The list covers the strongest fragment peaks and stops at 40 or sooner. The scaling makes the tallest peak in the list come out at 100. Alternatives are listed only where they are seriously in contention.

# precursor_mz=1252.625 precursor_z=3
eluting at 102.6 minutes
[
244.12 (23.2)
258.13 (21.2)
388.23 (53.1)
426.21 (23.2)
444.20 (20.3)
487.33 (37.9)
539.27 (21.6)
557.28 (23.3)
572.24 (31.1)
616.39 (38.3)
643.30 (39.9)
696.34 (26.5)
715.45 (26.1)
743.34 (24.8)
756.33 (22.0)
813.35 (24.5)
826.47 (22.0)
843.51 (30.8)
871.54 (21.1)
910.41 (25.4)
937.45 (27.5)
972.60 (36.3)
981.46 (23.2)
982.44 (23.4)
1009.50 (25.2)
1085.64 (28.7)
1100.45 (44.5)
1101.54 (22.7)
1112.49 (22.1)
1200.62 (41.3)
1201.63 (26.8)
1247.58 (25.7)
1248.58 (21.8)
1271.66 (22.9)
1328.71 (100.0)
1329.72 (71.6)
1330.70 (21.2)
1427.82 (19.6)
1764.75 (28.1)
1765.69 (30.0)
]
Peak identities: {"y3+ +LQK": 388.23, "y4+ +V": 487.33, "y4++": 244.12, "y5+ +E": 616.39, "y6+ +V": 715.45, "y7+ +Q": 843.51, "y8+ +E": 972.60, "y9+ +L": 1085.64, "y10+ +D": 1200.62, "y11+ +A": 1271.66, "y12+ +G": 1328.71, "y13+ +V": 1427.82, "b4+": 444.20, "b5+ +L": 557.28, "b7+ +QQ": 813.35, "b9+ +WI": 1112.49, "b15++": 871.54, "b19++": 1100.45, "y2-NH3+": 258.13, "y7-NH3+": 826.47, "b4-H2O+": 426.21, "b5-H2O+": 539.27, "b8-H2O+": 981.46, "b8-NH3+": 982.44, "y10+ isotope": 1201.63, "y12+ isotope": 1329.72}
Peptide matches:
#1 EANELQQWITEKEAALTNEEVGADLEQVEVLQK picked at isotope +1 [fair, 70%]
#2 EANELQQWITEKEAALTN(deam)EEVGADLEQVEVLQK [speculative, 15%]
Protein: Spectrin alpha chain, non-erythrocytic 1 (Sptan1, P16546) | Location: 1099-1131 | Neutral mass: 3754.853 Da (M+1 peak)

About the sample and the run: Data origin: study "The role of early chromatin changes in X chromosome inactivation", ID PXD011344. Species: Mus musculus. Experimental condition: strain: TX1072 female embryonic stem cell line or derived clone; material: embryonic stem cell nuclear extract; extract: anti-FLAG immunoprecipitation, on-bead digest. Cleaved with trypsin. Spectra were recorded on Orbitrap Fusion using HCD fragmentation. Expect fragment mass errors of up to 0.5 m/z.